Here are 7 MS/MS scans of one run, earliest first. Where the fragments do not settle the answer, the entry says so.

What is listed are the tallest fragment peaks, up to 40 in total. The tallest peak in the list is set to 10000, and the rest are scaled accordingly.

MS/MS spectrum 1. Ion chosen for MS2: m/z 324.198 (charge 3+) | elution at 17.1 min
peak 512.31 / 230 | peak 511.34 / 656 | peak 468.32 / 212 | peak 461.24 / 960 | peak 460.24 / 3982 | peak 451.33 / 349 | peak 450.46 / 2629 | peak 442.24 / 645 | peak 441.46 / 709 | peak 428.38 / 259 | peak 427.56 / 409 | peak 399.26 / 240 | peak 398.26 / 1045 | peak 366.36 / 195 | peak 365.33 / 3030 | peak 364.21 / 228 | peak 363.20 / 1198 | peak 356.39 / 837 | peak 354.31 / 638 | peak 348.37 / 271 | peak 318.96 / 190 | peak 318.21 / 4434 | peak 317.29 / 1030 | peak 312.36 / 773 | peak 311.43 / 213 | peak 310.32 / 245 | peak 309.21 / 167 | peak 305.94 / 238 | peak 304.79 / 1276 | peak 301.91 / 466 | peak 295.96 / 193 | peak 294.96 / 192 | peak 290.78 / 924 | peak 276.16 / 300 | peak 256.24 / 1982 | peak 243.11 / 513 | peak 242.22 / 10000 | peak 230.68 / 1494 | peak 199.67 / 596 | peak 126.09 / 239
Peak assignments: 230.68 = y4++; 256.24 = b2 or b5++; 276.16 = y2; 318.21 = prec-H2O+++; 348.37 = b7++; 460.24 = y4; 461.24 = y4 M+1; 511.34 = b5; 512.31 = b5 M+1
Possible peptides:
  RVGTPAITR (confidence 0.35)
  PGSRILATR (confidence 0.10)

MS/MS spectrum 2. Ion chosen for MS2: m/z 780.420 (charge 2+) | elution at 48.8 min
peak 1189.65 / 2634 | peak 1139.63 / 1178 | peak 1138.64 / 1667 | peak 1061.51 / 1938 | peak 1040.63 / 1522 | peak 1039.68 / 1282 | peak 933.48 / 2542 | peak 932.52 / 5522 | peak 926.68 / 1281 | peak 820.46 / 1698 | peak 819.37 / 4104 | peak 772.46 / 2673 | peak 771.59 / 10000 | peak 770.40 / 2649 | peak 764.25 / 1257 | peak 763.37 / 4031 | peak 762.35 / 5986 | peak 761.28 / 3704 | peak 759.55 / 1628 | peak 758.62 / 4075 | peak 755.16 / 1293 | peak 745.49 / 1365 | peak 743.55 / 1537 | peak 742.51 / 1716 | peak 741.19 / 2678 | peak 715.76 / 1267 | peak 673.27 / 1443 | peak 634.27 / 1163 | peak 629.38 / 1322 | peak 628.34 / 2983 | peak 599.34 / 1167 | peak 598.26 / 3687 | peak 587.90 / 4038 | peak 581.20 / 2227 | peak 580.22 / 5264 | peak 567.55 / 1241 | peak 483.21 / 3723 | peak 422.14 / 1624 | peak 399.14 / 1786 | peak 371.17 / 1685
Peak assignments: 371.17 = b3; 422.14 = y4; 598.26 = b11++; 628.34 = b5; 629.38 = b5 M+1; 634.27 = y6; 673.27 = y12++; 762.35 = y7; 770.40 = a7; 771.59 = prec-H2O++; 819.37 = y8; 820.46 = y8 M+1; 932.52 = y9; 933.48 = y9 M+1; 1039.68 = b9; 1061.51 = y10; 1138.64 = b10; 1139.63 = b10 M+1; 1189.65 = y11
Possible peptides:
  ITRQEIGQIVGCSR (confidence 0.99)
Molecular formula: C64H114N22O21S; Calculated monoisotopic mass: 1558.8250 Da; Matched intensity: 53%; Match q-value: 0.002; Order taken from the database: I1-T2, C12-R14

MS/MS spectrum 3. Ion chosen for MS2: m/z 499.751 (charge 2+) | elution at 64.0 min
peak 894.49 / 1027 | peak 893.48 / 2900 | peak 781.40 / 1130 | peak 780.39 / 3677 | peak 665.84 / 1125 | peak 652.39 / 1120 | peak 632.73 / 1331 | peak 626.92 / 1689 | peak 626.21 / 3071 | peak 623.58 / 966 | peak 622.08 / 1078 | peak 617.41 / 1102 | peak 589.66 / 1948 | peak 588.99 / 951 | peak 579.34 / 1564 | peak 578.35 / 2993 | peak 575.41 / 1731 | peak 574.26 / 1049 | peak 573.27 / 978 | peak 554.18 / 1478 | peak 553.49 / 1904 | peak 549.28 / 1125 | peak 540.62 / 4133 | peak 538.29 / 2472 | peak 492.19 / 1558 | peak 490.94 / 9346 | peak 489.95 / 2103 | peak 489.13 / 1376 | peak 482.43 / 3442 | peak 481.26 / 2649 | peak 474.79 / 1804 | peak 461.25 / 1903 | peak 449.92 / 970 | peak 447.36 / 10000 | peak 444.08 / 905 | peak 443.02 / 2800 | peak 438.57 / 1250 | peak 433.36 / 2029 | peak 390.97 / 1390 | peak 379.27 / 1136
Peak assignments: 461.25 = y4; 490.94 = prec-H2O++; 538.29 = b4; 652.39 = b5; 780.39 = b6; 781.40 = b6 M+1; 893.48 = b7; 894.49 = b7 M+1
Possible peptides:
  YLNFNQLS (confidence 0.98)
Molecular formula: C46H67N11O14; Calculated monoisotopic mass: 997.4869 Da; Matched intensity: 27%; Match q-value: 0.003; Order taken from the database: Y1-F4

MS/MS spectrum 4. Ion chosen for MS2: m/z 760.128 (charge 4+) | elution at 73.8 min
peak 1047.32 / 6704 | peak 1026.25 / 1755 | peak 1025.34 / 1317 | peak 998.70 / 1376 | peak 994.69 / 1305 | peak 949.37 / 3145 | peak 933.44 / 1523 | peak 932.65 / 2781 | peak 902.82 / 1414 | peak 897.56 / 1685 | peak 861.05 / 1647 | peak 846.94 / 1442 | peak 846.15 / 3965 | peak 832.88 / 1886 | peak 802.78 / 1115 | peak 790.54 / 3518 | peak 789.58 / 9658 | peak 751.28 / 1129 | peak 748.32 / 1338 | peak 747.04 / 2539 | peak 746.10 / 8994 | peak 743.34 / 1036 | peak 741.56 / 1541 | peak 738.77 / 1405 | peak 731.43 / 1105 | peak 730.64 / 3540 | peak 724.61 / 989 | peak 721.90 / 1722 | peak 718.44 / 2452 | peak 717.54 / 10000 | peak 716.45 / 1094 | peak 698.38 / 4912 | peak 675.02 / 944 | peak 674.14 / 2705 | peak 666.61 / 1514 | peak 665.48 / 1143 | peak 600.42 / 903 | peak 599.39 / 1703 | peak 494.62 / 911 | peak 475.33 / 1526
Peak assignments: 599.39 = y4; 674.14 = b11++; 717.54 = y11++; 730.64 = b12++; 746.10 = y12++; 748.32 = b6; 789.58 = y13++; 802.78 = b14++; 846.15 = y14++; 902.82 = y15++; 1025.34 = b18++
Possible peptides:
  QDLVYEKEDLLISGPGKYPEYNFYR selected as M+1 (confidence 0.40)
  Q[Deamidated]DLVYEKEDLLISGPGKYPEYNFYR (confidence 0.25)

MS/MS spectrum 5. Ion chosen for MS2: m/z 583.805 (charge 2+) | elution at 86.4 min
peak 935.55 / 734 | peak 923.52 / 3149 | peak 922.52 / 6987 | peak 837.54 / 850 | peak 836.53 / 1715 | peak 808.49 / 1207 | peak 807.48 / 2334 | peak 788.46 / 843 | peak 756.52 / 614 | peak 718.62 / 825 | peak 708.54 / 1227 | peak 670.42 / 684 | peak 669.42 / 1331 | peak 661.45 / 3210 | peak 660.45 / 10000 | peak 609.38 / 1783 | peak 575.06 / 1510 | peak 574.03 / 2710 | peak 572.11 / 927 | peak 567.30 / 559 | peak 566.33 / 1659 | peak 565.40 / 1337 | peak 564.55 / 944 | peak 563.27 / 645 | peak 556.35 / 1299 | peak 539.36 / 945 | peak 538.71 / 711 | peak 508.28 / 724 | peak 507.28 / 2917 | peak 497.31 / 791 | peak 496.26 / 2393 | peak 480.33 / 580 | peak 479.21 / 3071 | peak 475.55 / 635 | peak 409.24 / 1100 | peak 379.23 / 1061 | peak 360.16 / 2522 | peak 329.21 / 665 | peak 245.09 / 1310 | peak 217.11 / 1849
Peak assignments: 217.11 = a2; 245.09 = b2; 360.16 = b3; 379.23 = y3; 479.21 = a4; 507.28 = b4; 508.28 = b4 M+1; 563.27 = y5; 660.45 = y6; 661.45 = y6 M+1; 788.46 = b7; 807.48 = y7; 808.49 = y7 M+1; 922.52 = y8; 923.52 = y8 M+1; 935.55 = b8
Possible peptides:
  MLDFPALFGR (confidence 0.99)
Molecular formula: C55H83N13O13S; Calculated monoisotopic mass: 1165.5954 Da; Matched intensity: 60%; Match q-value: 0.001; Order taken from the database: M1-L2, A6-L7, G9-R10

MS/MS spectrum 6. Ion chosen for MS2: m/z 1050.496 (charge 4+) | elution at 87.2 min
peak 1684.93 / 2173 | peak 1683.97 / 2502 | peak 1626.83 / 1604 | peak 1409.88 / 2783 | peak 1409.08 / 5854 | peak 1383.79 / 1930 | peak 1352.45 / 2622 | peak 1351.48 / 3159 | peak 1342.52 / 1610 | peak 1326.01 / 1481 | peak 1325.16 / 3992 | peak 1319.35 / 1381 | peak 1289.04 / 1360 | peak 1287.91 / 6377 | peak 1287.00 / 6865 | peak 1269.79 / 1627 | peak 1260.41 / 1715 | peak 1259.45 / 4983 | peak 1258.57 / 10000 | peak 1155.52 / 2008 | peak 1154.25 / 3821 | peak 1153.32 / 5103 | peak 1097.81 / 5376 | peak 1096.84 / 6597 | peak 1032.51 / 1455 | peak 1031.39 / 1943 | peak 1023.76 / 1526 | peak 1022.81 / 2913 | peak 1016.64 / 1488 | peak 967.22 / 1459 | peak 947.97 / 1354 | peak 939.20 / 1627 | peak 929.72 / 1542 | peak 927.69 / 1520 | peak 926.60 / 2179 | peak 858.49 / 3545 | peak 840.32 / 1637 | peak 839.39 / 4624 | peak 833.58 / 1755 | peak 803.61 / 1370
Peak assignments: 803.61 = y13++; 858.49 = y22+++; 926.60 = b9; 927.69 = b9 M+1; 947.97 = b18++; 967.22 = y16++; 1016.64 = y8; 1096.84 = y18++; 1153.32 = y19++; 1155.52 = b11; 1258.57 = y21++; 1269.79 = b12; 1287.00 = y22++; 1325.16 = y35+++; 1351.48 = y23++; 1409.08 = y24++; 1626.83 = b15; 1683.97 = b16; 1684.93 = b16 M+1
Possible peptides:
  IIGATAHYVNDNLDEGPIIMQ[Deamidated]DVIHVDHTYTAEDMMR (confidence 0.65)

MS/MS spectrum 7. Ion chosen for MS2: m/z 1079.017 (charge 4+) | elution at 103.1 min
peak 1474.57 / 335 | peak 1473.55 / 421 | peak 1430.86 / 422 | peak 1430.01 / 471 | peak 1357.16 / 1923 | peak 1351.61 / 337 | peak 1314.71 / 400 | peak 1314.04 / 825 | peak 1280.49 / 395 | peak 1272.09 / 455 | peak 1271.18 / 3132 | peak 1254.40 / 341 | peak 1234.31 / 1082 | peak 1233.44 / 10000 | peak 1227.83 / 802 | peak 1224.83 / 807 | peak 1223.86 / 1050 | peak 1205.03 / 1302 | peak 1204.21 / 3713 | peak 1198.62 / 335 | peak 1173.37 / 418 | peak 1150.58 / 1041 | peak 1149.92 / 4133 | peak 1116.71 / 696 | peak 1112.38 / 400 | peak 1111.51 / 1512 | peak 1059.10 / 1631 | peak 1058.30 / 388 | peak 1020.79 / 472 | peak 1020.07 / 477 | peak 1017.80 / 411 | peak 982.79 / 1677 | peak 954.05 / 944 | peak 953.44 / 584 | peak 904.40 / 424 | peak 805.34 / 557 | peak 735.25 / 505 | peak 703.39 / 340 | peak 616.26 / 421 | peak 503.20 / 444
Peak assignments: 503.20 = b4; 616.26 = b5; 703.39 = b6; 805.34 = y7; 904.40 = y8; 982.79 = y27+++; 1059.10 = y19++; 1111.51 = y31+++ or a10; 1116.71 = y20++; 1149.92 = y32+++; 1173.37 = y21++; 1204.21 = y33+++; 1223.86 = y22++; 1254.40 = b11; 1280.49 = y23++; 1357.16 = b25-H2O++; 1473.55 = y27++
Possible peptides:
  LMEEISYDASDLSGQNITIDADYVSKHLDALVADEDLSR selected as M+1 (confidence 0.80)
  LMEEISYDASDLSGQ[Deamidated]NITIDADYVSKHLDALVADEDLSR (confidence 0.05)

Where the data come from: Proteolysis was carried out with trypsin. The instrument was LTQ Orbitrap Elite, and the fragmentation method was CID. Fragment masses are of low resolution, good to about 0.5 m/z.